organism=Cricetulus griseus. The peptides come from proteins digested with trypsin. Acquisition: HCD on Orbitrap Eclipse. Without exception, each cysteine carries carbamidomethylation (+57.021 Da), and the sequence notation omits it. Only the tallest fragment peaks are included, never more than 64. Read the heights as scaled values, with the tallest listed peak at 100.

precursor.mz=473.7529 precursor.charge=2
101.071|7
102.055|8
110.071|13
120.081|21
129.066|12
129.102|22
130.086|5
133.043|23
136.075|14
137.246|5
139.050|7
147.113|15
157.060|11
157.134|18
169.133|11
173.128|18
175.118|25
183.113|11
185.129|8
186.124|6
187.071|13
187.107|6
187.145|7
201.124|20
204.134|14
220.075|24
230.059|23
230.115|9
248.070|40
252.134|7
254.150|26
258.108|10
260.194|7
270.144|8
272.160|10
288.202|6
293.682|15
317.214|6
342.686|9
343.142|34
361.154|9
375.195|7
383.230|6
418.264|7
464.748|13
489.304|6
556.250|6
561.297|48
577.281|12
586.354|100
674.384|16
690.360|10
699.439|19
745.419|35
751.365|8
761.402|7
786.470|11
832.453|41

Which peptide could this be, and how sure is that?
- CSLPATLGK (99%)

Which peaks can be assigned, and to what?
129.102 [y1-H2O], 130.086 [y1-NH3], 133.043 [a1], 147.113 [y1], 186.124 [y2-H2O], 187.107 [y2-NH3], 201.124 [y4-NH3++], 204.134 [y2], 220.075 [a2], 230.059 [b2-H2O], 248.070 [b2], 252.134 [PAT-H2O internal], 270.144 [PAT internal], 293.682 [y6++], 317.214 [y3], 343.142 [b3-H2O], 361.154 [b3], 383.230 [LPAT internal], 418.264 [y4], 464.748 [parent-H2O++], 489.304 [y5], 586.354 [y6], 699.439 [y7], 786.470 [y8]
Probable co-eluting peptide: ISAISVAER [z=2] - 175.118 [y1], 272.160 [b3], 561.297 [y5], 674.384 [y6], 745.419 [y7], 832.453 [y8]